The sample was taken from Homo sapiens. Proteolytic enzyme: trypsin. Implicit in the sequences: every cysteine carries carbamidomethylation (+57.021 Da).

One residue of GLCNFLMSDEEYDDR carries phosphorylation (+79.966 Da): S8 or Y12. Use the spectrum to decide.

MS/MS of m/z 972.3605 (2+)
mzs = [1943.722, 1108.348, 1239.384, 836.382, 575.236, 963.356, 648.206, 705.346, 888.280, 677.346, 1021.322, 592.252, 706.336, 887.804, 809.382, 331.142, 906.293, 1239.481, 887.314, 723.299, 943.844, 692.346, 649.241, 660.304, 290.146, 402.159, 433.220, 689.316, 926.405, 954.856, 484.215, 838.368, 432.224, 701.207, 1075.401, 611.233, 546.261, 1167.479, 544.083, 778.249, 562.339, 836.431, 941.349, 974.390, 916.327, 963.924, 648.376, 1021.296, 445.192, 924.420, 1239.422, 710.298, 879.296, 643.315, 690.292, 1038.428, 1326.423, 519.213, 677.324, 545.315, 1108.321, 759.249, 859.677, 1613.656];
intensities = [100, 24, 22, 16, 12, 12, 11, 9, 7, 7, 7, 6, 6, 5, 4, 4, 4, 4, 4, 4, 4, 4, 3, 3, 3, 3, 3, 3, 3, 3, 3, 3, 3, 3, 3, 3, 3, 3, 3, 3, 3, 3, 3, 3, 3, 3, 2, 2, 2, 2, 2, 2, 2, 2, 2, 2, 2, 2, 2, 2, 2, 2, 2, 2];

Take y4 at 648.206, y6 at 906.293 and y7 at 1021.322: this evidence fits Y12 and not S8. The position is Y12, as in GLCNFLMSDEEY(ph)DDR.

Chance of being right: 99%
Marked peaks: 1943.722 = precursor, 1108.348 = y8, 1239.384 = y9, 836.382 = b7, 575.236 = b5-NH3, 963.356 = precursor-H2O²⁺, 648.206 = y4, 705.346 = b6, 888.280 = y6-H2O, 677.346 = a6, 1021.322 = y7, 592.252 = b5, 331.142 = b3, 906.293 = y6, 887.314 = y13²⁺, 943.844 = y14²⁺, 290.146 = y2, 1167.479 = b10, 445.192 = b4, 1038.428 = b9, 759.249 = y5-H2O